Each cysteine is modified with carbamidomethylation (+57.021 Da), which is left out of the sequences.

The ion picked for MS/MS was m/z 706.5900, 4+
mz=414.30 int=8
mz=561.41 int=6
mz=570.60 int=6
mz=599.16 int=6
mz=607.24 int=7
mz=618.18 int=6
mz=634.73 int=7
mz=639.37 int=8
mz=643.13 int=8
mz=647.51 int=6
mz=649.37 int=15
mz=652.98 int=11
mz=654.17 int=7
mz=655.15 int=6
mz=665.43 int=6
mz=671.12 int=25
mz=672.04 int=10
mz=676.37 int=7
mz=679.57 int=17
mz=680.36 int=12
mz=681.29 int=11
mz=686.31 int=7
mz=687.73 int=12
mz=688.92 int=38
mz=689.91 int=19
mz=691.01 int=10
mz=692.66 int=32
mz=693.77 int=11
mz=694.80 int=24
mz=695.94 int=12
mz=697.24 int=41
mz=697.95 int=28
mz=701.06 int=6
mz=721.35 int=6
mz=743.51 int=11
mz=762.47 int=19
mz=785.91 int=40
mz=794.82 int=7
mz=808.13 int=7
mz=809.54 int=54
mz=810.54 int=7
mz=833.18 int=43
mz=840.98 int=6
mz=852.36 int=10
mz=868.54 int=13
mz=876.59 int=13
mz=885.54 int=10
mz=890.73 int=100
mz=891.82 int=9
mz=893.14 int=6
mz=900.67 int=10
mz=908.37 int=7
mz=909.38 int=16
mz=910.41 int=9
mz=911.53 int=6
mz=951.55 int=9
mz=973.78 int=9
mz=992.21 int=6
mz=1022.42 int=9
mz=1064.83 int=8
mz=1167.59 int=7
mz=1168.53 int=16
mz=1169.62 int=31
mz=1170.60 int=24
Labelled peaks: 414.30 = y4, 652.98 = b15(2+), 721.35 = y7, 785.91 = y22(3+), 809.54 = y23(3+), 833.18 = y24(3+), 852.36 = y25(3+), 868.54 = y8, 876.59 = b19-18(2+), 885.54 = b19(2+), 890.73 = y26(3+), 1064.83 = y19(2+)
Likeliest peptide: GPN(+0.98)GAAAGVGAQHSQCYAAWFAHVPGLK
How sure: highly likely
Competing matches: GPNGAAAGVGAQHSQ(+0.98)CYAAWFAHVPGLK (less likely)
Mods: deamidation on N3 | Chemical formula: C126H183N37O36S | Intensity explained: 33% | Cleavages seen: 11 of 27 | Stretches of unproven order: G1-P2, A7-V9, G10-Q15, C16-A19, A22-V24, P25-K28

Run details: Protease used: trypsin. Frag. method: CID. MS2 resolution: low (0.5 m/z tolerance).